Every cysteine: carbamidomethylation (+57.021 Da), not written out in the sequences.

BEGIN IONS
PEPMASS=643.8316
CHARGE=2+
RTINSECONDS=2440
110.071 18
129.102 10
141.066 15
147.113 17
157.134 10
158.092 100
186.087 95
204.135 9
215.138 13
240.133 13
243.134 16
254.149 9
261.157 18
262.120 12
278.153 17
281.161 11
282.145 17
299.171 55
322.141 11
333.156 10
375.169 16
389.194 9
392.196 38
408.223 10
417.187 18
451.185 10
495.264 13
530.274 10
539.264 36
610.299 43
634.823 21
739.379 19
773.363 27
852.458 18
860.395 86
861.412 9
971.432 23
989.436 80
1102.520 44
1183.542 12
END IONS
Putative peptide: EPAHLMSLFGGK - 0.99
Mods: none | Molecular formula: C58H91N15O16S | Calculated monoisotopic mass: 1285.6489 Da | Cleavages seen: 7 of 11 | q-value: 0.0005 | Species: Bos taurus | Residues whose order the peaks leave open: E1-A3, M6-L8
Ion assignments: 110.071: imm. H, 129.102: y1-18, 147.113: y1, 204.135: y2, 261.157: y3, 408.223: y4, 417.187: b4-18, 495.264: y9^2, 530.274: b5-18, 634.823: prec-18^2, 739.379: y7, 852.458: y8, 861.412: b8-18

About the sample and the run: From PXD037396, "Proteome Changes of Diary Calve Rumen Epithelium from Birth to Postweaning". Material from Bos taurus was analysed. Experimental condition: strain: Holstein; material: rumen epithelium. Enzyme: trypsin. Which instrument and fragmentation? Q Exactive HF and HCD.